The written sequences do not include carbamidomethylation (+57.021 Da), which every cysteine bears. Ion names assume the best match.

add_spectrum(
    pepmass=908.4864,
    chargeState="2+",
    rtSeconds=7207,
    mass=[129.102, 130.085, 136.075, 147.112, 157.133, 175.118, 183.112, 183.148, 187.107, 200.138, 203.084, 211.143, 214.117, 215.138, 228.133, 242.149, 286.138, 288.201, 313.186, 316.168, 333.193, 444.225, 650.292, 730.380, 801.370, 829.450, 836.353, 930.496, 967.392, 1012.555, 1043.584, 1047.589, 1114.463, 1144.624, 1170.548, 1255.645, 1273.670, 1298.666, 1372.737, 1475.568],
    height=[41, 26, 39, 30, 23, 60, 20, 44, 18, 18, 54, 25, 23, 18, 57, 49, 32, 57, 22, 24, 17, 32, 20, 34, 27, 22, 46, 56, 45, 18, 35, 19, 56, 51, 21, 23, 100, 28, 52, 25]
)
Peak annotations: 175.118: y1 | 730.380: y6 | 829.450: y7 | 930.496: y8 | 1043.584: y9 | 1144.624: y10 | 1273.670: y11 | 1372.737: y12 | 203.084: b2 | 316.168: b3 | 444.225: b4 | 313.186: int ALQ
Assignment: MALQVETLTVQLQGER (confident)
PTMs: none
Calculated mass: 1814.9560 Da
Mass error: +1.2 ppm
Backbone bonds with an ion: 10 of 15
Protein's organism: Sparus aurata
Apparently also in the isolation window: GAVLDNMFMGESCDIR, 2+, precursor 907.90. Ions: 228.133: b3 | 288.201: y2 | 650.292: y5 | 836.353: y7 | 967.392: y8 | 1114.463: y9

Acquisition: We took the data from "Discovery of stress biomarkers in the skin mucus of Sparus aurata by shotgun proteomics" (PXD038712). Sample source (organism): Sparus aurata. Conditions of this sample: material: skin mucus; treatment: hypoxia. Proteins were digested with trypsin. The spectra were recorded on Q Exactive.